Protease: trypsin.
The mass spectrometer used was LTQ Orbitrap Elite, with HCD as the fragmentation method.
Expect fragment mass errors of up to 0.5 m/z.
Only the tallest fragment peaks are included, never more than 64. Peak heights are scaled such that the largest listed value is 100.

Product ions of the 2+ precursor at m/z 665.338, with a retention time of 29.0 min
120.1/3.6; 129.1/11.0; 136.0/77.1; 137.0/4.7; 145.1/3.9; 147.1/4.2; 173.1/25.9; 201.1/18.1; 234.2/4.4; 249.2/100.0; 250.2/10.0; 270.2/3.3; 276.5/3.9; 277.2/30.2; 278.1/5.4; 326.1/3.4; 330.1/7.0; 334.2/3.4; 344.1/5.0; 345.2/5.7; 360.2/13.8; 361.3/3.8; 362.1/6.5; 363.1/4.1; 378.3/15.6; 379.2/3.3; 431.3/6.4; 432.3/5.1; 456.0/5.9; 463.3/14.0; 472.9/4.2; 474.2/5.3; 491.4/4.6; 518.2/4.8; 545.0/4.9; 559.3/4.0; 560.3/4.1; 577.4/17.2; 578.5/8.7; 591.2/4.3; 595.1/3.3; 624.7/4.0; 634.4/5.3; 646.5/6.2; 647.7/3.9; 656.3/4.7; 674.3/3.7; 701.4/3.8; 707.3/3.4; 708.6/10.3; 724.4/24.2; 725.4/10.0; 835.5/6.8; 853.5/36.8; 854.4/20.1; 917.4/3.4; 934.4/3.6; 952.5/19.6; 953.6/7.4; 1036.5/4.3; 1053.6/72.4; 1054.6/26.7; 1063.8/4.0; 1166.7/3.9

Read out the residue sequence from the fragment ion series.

The neutral mass is 1328.661 Da for the 2+ precursor at m/z 665.338.

y series read C-terminus first; origin at water plus a proton (19.018):
y1 147.1: +128.1 = K/Q
y2 234.2: +87.1 = S
y3 362.1: +127.9 = K/Q
y4 463.3: +101.2 = T
y5 577.4: +114.1 = N
y6 724.4: +147.0 = F
y7 853.5: +129.1 = E
y8 952.5: +99.0 = V
y9 1053.6: +101.1 = T
Subtract the last y ion from the whole peptide (MH+): 276.1 = a gap that may be E + F, or E + M(+15.99), or L/I + Y (this step gives no order)

Reading from the N-terminal end, the b series starts at a proton (1.007):
b2 277.2: +276.2 = a gap that may be E + F, or E + M(+15.99), or L/I + Y (this step gives no order)
b3 378.3: +101.1 = T

These steps get as far as <gap 276.2>TVEFNT(K/Q)S(K/Q), leaving the gaps open.

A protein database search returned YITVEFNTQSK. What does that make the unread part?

- YI: calculated 276.147, observed 276.2
The whole peptide comes to 1328.661 Da, against 1328.661 measured.

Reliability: very strong, 99%
Labelled peaks: 120.1 (Imm-F), 129.1 (y1-H2O), 147.1 (y1), 234.2 (y2), 249.2 (a2), 277.2 (b2), 345.2 (y3-NH3), 360.2 (b3-H2O), 362.1 (y3), 378.3 (b3), 379.2 (b3 iso1), 463.3 (y4), 559.3 (y5-H2O), 560.3 (y5-NH3), 577.4 (y5), 578.5 (y5 iso1), 656.3 (p-H2O(2+)), 724.4 (y6), 725.4 (y6 iso1), 835.5 (y7-H2O), 853.5 (y7), 854.4 (y7 iso1), 952.5 (y8), 953.6 (y8 iso1), 1036.5 (y9-NH3), 1053.6 (y9), 1054.6 (y9 iso1)